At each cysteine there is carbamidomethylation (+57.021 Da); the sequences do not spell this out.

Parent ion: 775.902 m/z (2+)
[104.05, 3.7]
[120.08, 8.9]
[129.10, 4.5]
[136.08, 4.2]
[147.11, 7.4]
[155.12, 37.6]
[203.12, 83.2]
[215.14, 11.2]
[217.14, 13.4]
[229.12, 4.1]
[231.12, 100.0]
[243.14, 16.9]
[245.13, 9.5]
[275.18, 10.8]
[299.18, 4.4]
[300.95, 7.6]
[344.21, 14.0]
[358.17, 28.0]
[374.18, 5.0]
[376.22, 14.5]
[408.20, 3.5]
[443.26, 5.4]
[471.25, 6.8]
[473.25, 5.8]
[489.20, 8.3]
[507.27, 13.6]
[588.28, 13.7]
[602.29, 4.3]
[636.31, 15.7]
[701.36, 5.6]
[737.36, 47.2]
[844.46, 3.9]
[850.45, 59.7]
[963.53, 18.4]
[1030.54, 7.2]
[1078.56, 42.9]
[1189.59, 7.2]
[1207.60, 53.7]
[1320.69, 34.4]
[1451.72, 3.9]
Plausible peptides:
1. VMIEDILTEMTGAK (secure)
PTMs: none | Elemental formula: C66H115N15O23S2 | Share of listed intensity explained: 88% | Cleavages seen: 12 of 13 | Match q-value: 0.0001 | Source protein: Ethanolamine ammonia-lyase small subunit (eutC, A0A1D2LYJ2) | Position in protein: 8-21 | Species: Brochothrix thermosphacta
Fragment annotation:
m/z 104.05: immonium M
m/z 129.10: y1-H2O
m/z 147.11: y1
m/z 203.12: a2
m/z 215.14: int LT
m/z 217.14: int MI-CO
m/z 229.12: int DI
m/z 231.12: b2
m/z 243.14: int IE
m/z 245.13: int MI
m/z 275.18: y3
m/z 344.21: b3
m/z 358.17: int IED
m/z 374.18: int MIE
m/z 376.22: y4
m/z 443.26: int DILT
m/z 471.25: int IEDI
m/z 473.25: b4
m/z 507.27: y5
m/z 588.28: b5
m/z 636.31: y6
m/z 701.36: b6
m/z 737.36: y7
m/z 850.45: y8
m/z 963.53: y9
m/z 1078.56: y10
m/z 1189.59: y11-H2O
m/z 1207.60: y11
m/z 1320.69: y12
m/z 1451.72: y13

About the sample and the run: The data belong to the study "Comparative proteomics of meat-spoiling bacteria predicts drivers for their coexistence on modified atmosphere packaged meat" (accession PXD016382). The sample: material: bacterial cells; medium: meat simulation medium; time: exponential growth phase. The digesting enzyme was trypsin. The mass spectrometer used was Q Exactive HF-X, with HCD as the fragmentation method.